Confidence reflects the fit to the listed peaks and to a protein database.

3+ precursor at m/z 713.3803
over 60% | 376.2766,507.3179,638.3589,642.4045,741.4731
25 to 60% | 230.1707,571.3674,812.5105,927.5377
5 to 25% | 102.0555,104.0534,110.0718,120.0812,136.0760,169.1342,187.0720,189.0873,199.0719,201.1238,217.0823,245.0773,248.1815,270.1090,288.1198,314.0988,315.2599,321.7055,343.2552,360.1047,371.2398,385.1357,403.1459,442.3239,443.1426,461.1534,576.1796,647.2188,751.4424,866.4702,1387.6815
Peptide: (+229.16)-LVEAVADTDEDLMMK(+229.16)
Confidence: very high
Formula: C86[13C]8H158N18[15N]2O31S2 | Monoisotopic mass: 2137.1052 Da | Explained intensity: 88% | Measured neutral mass: 2137.119 Da
Ion assignments: immonium E = 102.06; immonium M = 104.05; internal AD = 187.07; internal DT-CO = 189.09; internal DT-H2O = 199.07; internal DT = 217.08; intact tag = 230.17; internal DE = 245.08; internal ADT-H2O = 270.11; internal ADT = 288.12; a1 = 315.26; b1 = 343.26; internal DED = 360.10; y1 = 376.28; internal ADTD = 403.15; b2 = 442.32; internal DTDE = 461.15; y2 = 507.32; b3 = 571.37; y3 = 638.36; b4 = 642.40; b5 = 741.47; y4 = 751.44; b6 = 812.51; y5 = 866.47; b7 = 927.54; b11 = 1387.68

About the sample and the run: Proteins were digested with trypsin. These are HCD spectra acquired on Q Exactive.